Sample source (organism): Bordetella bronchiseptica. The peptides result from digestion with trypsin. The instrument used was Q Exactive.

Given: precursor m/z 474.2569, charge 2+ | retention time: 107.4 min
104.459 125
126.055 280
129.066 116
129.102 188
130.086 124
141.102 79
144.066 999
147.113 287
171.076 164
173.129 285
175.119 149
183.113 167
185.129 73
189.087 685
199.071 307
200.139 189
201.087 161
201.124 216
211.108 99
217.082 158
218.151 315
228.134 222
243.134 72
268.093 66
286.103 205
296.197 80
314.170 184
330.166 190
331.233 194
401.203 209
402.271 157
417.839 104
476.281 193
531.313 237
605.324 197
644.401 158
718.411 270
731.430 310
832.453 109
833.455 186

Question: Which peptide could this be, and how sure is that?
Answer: DTSLEALAK
ID confidence: 99%

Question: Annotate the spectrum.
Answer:
129.102,y1-H2O
130.086,y1-NH3
147.113,y1
189.087,a2
199.071,b2-H2O
200.139,y2-H2O
201.124,y2-NH3
217.082,b2
218.151,y2
286.103,b3-H2O
314.170,int. LEA
330.166,int. SLE
331.233,y3
401.203,int. SLEA
402.271,y4
531.313,y5
644.401,y6
731.430,y7
Probable co-eluting peptide: INIELSTR, charge 2, m/z 473.27; its peaks: y1 175.119, b2 228.134, y4 476.281, y5 605.324, y6 718.411, y7 832.453